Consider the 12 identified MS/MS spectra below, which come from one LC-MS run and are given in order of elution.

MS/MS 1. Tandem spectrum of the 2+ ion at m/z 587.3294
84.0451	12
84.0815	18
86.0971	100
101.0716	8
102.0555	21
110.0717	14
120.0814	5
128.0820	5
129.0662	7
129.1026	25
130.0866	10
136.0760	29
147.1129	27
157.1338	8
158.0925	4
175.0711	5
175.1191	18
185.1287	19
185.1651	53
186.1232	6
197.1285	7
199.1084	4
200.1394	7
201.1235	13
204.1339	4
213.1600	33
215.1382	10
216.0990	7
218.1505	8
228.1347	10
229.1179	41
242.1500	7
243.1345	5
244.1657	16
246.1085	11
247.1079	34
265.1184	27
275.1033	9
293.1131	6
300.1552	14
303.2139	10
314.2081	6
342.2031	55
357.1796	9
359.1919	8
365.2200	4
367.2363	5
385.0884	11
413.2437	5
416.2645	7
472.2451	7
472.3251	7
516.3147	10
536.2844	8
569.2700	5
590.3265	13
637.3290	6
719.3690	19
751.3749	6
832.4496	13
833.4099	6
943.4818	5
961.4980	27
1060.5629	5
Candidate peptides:
1. IVEIETADRK (prob. 99%)
Protein's organism: Caenorhabditis elegans | Precursor neutral mass: 1172.644 Da
Annotation: 147.11 (y1), 303.21 (y2), 590.33 (y5), 719.37 (y6), 832.45 (y7), 961.50 (y8), 1060.56 (y9), 213.16 (b2), 342.20 (b3), 129.10 (y1-H2O), 130.09 (y1-NH3), 943.48 (y8-H2O), 185.17 (a2), 314.21 (a3), 201.12 (int VE-CO), 215.14 (int EI-CO), 229.12 (int VE), 243.13 (int EI), 84.05 (Imm-E-H2O), 84.08 (Imm-K-NH3), 86.10 (Imm-L/I), 102.06 (Imm-E)

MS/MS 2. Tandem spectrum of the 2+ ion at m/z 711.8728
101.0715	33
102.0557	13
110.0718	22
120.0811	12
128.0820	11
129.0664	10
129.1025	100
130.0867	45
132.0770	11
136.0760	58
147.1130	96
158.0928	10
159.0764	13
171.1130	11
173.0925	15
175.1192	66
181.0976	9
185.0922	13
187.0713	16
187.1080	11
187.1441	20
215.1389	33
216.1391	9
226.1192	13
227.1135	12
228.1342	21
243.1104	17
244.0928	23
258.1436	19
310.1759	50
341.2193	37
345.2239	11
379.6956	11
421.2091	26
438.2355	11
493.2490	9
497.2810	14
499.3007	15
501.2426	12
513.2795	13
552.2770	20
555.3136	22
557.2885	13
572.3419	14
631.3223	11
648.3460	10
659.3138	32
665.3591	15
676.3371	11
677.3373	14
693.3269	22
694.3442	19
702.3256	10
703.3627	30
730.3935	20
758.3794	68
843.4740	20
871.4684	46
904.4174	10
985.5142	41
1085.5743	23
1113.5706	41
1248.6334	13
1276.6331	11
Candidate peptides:
1. SRQESAVLNQYK (prob. 99%)
Protein's organism: Caenorhabditis elegans | Precursor neutral mass: 1421.731 Da
Annotation: 147.11 (y1), 310.18 (y2), 438.24 (y3), 552.28 (y4), 665.36 (y5), 501.24 (b4), 659.31 (b6), 758.38 (b7), 379.70 (b7^2+), 871.47 (b8), 985.51 (b9), 493.25 (b9^2+), 1113.57 (b10), 557.29 (b10^2+), 1276.63 (b11), 129.10 (y1-H2O), 130.09 (y1-NH3), 421.21 (y3-NH3), 648.35 (y5-NH3), 227.11 (b2-NH3), 843.47 (a8), 1085.57 (a10), 1248.63 (a11), 703.36 (prec-NH3^2+), 159.08 (int SA), 171.11 (int AV), 228.13 (int LN), 243.11 (int NQ), 258.14 (int SAV), 101.07 (Imm-Q), 102.06 (Imm-E), 136.08 (Imm-Y)

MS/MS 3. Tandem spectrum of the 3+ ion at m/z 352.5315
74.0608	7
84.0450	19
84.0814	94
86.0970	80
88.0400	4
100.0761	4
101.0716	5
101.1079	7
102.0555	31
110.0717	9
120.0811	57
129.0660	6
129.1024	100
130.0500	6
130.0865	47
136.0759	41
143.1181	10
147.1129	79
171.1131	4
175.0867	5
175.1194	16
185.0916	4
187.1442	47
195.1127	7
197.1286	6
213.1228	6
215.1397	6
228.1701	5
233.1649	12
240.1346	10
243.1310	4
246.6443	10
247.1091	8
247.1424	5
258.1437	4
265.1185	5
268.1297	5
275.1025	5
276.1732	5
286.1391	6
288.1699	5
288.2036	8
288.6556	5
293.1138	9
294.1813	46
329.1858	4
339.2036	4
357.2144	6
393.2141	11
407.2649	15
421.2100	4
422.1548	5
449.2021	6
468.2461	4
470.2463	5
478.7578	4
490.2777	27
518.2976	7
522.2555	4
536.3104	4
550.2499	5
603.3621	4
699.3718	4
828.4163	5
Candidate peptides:
1. VKEYELFK (prob. 99%)
Protein's organism: Caenorhabditis elegans | Precursor neutral mass: 1054.573 Da
Annotation: 147.11 (y1), 74.06 (y1^2+), 294.18 (y2), 407.26 (y3), 536.31 (y4), 699.37 (y5), 828.42 (y6), 478.76 (y7^2+), 228.17 (b2), 357.21 (b3), 129.10 (y1-H2O), 130.09 (y1-NH3), 276.17 (y2-H2O), 518.30 (y4-H2O), 470.25 (y7-NH3^2+), 339.20 (b3-H2O), 240.13 (int KE-H2O), 258.14 (int KE), 265.12 (int EY-CO), 275.10 (int EY-H2O), 293.11 (int EY), 421.21 (int KEY), 422.15 (int EYE), 550.25 (int KEYE), 84.05 (Imm-E-H2O), 84.08 (Imm-K-NH3), 86.10 (Imm-L/I), 101.11 (Imm-K), 102.06 (Imm-E), 120.08 (Imm-F), 136.08 (Imm-Y)

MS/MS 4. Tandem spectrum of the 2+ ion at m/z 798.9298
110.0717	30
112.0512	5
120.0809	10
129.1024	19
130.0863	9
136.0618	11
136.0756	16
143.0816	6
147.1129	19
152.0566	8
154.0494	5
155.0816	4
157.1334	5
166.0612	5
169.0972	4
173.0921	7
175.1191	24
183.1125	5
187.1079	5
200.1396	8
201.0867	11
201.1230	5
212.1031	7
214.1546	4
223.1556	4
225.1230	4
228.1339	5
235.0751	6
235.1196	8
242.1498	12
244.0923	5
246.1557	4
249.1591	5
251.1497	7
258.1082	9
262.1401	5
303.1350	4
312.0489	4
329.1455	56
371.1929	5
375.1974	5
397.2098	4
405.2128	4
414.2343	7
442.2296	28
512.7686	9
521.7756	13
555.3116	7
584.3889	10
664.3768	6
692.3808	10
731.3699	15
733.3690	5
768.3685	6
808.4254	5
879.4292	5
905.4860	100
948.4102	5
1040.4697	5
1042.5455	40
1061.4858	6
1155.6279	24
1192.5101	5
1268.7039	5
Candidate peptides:
1. AEQILHPSNVYVAR (prob. 99%)
Protein's organism: Caenorhabditis elegans | Precursor neutral mass: 1595.845 Da
Annotation: 175.12 (y1), 246.16 (y2), 808.43 (y7), 905.49 (y8), 1042.55 (y9), 521.78 (y9^2+), 1155.63 (y10), 1268.70 (y11), 201.09 (b2), 329.15 (b3), 442.23 (b4), 555.31 (b5), 512.77 (y9-H2O^2+), 173.09 (a2), 414.23 (a4), 214.15 (int QI-CO), 223.16 (int LH-CO), 235.12 (int HP), 242.15 (int QI), 251.15 (int LH), 258.11 (int EQ), 371.19 (int EQI), 110.07 (Imm-H), 136.08 (Imm-Y)

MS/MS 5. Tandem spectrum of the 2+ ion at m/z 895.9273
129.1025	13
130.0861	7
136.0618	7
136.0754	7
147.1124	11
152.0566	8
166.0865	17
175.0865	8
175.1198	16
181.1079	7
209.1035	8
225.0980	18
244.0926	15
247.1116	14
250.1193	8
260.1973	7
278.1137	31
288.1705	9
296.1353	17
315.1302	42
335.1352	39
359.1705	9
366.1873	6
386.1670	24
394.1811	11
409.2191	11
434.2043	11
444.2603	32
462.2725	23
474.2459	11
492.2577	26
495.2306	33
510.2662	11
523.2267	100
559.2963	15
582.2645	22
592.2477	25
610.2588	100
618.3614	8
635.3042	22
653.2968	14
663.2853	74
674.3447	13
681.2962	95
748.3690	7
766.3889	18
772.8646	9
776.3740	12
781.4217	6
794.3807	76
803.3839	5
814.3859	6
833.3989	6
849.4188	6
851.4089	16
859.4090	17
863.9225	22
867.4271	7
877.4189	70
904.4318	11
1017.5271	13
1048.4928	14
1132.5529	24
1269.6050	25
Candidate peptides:
1. VM(+15.99)FQHDLTEEEIQR (prob. 90%)
Protein's organism: Caenorhabditis elegans | Precursor neutral mass: 1789.840 Da
Annotation: 175.12 (y1), 674.34 (y5), 803.38 (y6), 904.43 (y7), 1017.53 (y8), 1132.55 (y9), 1269.61 (y10), 635.30 (y10^2+), 772.86 (y12^2+), 247.11 (b2), 394.18 (b3), 366.19 (a3), 863.92 (prec-CH4SO^2+)

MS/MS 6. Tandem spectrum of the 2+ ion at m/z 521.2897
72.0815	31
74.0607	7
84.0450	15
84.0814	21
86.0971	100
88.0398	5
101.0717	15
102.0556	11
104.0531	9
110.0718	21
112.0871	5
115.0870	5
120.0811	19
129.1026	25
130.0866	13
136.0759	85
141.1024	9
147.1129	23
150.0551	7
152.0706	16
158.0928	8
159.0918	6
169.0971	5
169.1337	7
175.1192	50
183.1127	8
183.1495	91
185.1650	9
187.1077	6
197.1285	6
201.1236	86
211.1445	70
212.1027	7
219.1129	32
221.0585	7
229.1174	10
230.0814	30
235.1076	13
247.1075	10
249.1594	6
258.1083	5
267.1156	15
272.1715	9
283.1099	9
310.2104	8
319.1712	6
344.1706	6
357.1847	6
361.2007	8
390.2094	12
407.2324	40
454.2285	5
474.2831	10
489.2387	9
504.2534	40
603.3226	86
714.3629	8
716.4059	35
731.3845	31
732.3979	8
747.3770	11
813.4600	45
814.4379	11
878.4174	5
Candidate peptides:
1. DIPLVNAGSR (prob. 99%)
Protein's organism: Caenorhabditis elegans | Precursor neutral mass: 1040.565 Da
Annotation: 175.12 (y1), 319.17 (y3), 390.21 (y4), 504.25 (y5), 603.32 (y6), 716.41 (y7), 813.46 (y8), 407.23 (y8^2+), 229.12 (b2), 158.09 (y1-NH3), 88.04 (a1), 201.12 (a2), 183.15 (int IP-CO), 211.14 (int IP), 310.21 (int PLV), 72.08 (Imm-V), 86.10 (Imm-L/I), 112.09 (Imm-R-NH3)

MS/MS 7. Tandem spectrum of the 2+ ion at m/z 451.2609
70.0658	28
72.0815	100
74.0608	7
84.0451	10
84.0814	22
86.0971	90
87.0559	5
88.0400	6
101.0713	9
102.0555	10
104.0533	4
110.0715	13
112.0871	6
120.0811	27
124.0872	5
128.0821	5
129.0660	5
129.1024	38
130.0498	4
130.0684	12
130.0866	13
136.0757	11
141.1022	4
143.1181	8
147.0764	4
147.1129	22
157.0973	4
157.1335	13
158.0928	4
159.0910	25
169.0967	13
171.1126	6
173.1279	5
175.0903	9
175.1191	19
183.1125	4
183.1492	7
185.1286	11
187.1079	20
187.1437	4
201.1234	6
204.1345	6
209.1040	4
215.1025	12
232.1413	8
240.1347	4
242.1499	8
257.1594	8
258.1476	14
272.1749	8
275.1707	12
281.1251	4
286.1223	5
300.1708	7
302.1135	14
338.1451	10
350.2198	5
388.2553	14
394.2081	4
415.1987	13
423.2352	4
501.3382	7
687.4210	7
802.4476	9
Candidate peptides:
1. VDWLLQK (prob. 99%)
Protein's organism: Caenorhabditis elegans | Precursor neutral mass: 900.507 Da
Annotation: 147.11 (y1), 275.17 (y2), 388.26 (y3), 501.34 (y4), 687.42 (y5), 802.45 (y6), 215.10 (b2), 129.10 (y1-H2O), 130.09 (y1-NH3), 257.16 (y2-H2O), 258.15 (y2-NH3), 187.11 (a2), 242.15 (int LQ), 272.17 (int WL-CO), 300.17 (int WL), 302.11 (int DW), 415.20 (int DWL), 72.08 (Imm-V), 84.05 (Imm-Q-NH3), 84.08 (Imm-K-NH3), 86.10 (Imm-L/I), 88.04 (Imm-D), 101.07 (Imm-Q), 159.09 (Imm-W)

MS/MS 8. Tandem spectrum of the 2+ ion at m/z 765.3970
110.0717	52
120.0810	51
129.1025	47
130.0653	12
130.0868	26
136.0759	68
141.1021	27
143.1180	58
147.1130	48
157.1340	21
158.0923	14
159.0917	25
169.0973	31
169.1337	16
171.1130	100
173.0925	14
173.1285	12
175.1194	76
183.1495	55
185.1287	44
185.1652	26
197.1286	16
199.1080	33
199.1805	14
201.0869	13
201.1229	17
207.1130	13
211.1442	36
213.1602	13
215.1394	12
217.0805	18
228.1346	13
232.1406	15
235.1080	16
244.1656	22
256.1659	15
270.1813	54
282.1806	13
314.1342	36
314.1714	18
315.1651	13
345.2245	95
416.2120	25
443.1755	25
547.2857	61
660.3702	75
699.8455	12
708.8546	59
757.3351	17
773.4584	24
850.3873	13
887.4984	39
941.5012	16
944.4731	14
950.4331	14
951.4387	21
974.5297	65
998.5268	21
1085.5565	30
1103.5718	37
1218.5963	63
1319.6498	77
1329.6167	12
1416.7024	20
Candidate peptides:
1. LPTDESNIISDGIR (prob. 99%)
Protein's organism: Caenorhabditis elegans | Precursor neutral mass: 1528.779 Da
Annotation: 175.12 (y1), 345.22 (y3), 547.29 (y5), 660.37 (y6), 773.46 (y7), 887.50 (y8), 974.53 (y9), 1103.57 (y10), 1218.60 (y11), 1319.65 (y12), 1416.70 (y13), 708.85 (y13^2+), 211.14 (b2), 757.34 (b7), 158.09 (y1-NH3), 1085.56 (y10-H2O), 699.85 (y13-H2O^2+), 183.15 (a2), 143.12 (int GI-CO), 171.11 (int GI), 173.13 (int IS-CO), 199.11 (int PT), 201.12 (int IS), 217.08 (int TD), 228.13 (int NI), 314.13 (int PTD), 315.17 (int SNI), 443.18 (int PTDE)

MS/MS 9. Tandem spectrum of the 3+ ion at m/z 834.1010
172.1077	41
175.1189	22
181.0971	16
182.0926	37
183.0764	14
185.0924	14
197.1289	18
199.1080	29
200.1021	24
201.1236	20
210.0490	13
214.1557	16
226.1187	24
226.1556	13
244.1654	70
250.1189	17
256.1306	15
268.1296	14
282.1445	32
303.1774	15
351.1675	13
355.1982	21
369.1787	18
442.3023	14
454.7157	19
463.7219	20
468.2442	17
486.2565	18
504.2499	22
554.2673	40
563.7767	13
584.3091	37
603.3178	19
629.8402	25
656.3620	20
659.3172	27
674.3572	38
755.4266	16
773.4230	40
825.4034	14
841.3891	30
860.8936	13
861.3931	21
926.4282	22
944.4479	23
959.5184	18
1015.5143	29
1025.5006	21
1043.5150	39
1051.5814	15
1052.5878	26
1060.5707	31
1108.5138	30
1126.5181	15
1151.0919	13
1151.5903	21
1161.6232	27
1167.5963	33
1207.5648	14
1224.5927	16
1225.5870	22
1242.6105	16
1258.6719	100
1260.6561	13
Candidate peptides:
1. QAPPPHTEPSTVPTTSVVAVMEPK (prob. 90%)
Protein's organism: Caenorhabditis elegans | Precursor neutral mass: 2499.281 Da
Annotation: 244.17 (y2), 504.25 (y4), 603.32 (y5), 674.36 (y6), 773.42 (y7), 959.52 (y9), 1060.57 (y10), 1161.62 (y11), 1258.67 (y12), 629.84 (y12^2+), 1151.09 (y22^2+), 200.10 (b2), 1242.61 (b12), 226.16 (y2-H2O), 355.20 (y3-H2O), 182.09 (b2-H2O), 183.08 (b2-NH3), 841.39 (b8-NH3), 1126.52 (b11-NH3), 1224.59 (b12-H2O), 1225.59 (b12-NH3), 172.11 (a2), 181.10 (int PT-H2O), 185.09 (int PS), 197.13 (int VP), 199.11 (int PT), 201.12 (int TV), 486.26 (int PTTSV), 659.32 (int PPPHTE), 1151.59 (y22^2+ isotope)

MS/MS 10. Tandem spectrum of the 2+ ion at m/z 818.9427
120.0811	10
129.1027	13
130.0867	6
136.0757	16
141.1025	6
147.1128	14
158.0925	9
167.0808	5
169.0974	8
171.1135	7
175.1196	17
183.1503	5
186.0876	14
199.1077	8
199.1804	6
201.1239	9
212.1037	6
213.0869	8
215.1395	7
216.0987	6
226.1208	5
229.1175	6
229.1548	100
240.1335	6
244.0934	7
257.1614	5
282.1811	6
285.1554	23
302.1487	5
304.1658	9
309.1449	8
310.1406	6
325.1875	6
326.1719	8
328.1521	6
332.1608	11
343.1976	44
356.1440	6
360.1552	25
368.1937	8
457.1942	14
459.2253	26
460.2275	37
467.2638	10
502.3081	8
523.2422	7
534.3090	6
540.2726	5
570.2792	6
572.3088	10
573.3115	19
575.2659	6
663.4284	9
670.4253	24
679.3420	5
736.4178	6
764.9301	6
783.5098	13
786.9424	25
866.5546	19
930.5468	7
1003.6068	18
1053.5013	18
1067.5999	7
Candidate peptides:
1. TPEELHM(+15.99)LPAITLR (prob. 99%)
Protein's organism: Caenorhabditis elegans | Precursor neutral mass: 1635.871 Da
Annotation: 175.12 (y1), 670.43 (y6), 783.51 (y7), 930.55 (y8), 1067.60 (y9), 534.31 (y9^2+), 199.11 (b2), 328.15 (b3), 457.19 (b4), 570.28 (b5), 158.09 (y1-NH3), 1003.61 (y9-CH4SO), 502.31 (y9-CH4SO^2+), 310.14 (b3-H2O), 171.11 (a2), 786.94 (prec-CH4SO^2+)

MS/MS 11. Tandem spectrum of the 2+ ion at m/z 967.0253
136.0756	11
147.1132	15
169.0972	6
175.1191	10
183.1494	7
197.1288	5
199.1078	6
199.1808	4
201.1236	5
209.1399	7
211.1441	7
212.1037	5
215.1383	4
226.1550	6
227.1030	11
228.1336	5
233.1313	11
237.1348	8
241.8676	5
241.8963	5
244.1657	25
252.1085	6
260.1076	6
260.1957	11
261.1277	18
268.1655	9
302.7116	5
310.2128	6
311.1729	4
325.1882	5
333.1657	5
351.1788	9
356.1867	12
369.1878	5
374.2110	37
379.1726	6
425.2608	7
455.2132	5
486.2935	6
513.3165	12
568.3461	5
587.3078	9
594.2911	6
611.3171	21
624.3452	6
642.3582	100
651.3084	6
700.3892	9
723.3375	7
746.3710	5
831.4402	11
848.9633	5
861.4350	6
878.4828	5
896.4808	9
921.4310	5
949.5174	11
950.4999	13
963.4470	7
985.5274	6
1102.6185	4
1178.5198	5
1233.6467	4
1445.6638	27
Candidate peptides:
1. HVHNVIMPSVVTFDLPK (prob. 90%)
Protein's organism: Caenorhabditis elegans | Precursor neutral mass: 1932.036 Da
Annotation: 147.11 (y1), 244.17 (y2), 1102.62 (y10), 1233.65 (y11), 848.96 (y15^2+), 237.13 (b2), 587.31 (b5), 700.39 (b6), 831.44 (b7), 226.16 (y2-H2O), 356.19 (b3-H2O), 209.14 (a2)

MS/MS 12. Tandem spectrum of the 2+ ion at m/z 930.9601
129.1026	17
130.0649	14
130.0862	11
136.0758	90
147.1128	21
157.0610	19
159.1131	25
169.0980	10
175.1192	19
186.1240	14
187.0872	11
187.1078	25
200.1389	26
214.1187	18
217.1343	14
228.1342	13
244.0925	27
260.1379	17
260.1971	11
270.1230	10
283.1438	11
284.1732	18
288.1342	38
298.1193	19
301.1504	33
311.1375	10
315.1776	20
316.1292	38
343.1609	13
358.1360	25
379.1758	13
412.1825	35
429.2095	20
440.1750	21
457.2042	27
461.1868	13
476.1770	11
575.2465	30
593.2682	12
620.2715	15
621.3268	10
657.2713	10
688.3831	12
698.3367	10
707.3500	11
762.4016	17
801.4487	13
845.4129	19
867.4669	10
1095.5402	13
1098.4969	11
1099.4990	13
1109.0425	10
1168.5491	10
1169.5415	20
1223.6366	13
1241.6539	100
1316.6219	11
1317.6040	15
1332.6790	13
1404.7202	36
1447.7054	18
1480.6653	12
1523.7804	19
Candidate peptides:
1. GGENVYPTEIEQFLHK (prob. 90%)
Protein's organism: Caenorhabditis elegans | Precursor neutral mass: 1859.906 Da
Annotation: 147.11 (y1), 284.17 (y2), 1241.65 (y10), 621.33 (y10^2+), 1404.72 (y11), 244.09 (b3), 358.14 (b4), 457.20 (b5), 620.27 (b6), 1317.60 (b12), 129.10 (y1-H2O), 130.09 (y1-NH3), 1223.64 (y10-H2O), 440.18 (b5-NH3), 429.21 (a5), 343.16 (int ENV), 698.34 (int PTEIEQ), 136.08 (Imm-Y)

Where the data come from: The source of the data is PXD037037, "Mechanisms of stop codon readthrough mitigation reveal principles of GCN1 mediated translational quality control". The study's record names Caenorhabditis elegans and Homo sapiens. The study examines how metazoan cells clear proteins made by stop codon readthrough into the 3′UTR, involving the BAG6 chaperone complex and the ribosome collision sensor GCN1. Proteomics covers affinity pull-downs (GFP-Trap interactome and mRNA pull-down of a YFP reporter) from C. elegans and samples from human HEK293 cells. Peptides were produced with trypsin as the protease. For these measurements the instrument was Q Exactive HF and fragmentation was done by HCD.